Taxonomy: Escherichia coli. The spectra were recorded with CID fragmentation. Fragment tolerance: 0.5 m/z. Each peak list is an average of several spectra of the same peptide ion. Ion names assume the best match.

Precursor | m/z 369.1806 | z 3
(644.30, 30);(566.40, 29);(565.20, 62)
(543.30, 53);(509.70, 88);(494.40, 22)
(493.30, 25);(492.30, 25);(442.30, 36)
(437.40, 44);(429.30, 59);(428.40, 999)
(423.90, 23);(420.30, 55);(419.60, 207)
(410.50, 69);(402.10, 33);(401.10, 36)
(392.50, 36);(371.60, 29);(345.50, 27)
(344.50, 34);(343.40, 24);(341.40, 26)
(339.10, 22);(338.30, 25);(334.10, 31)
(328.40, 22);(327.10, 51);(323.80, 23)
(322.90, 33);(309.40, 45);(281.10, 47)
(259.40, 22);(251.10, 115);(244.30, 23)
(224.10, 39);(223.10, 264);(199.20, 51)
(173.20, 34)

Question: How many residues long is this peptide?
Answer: 10 amino acid residues.

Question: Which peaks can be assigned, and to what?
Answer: y4 442.30, y5 +T 543.30, y6 +T 644.30, y8²⁺ +NP 428.40, y9²⁺ +Y 509.70, b2 +SY 251.10, a2 223.10, y8-H2O²⁺ or y8-NH3²⁺ 419.60

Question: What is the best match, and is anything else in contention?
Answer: SYNPTTTGHK (99%)

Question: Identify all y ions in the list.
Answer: y4, y5, y6, y8 and y9.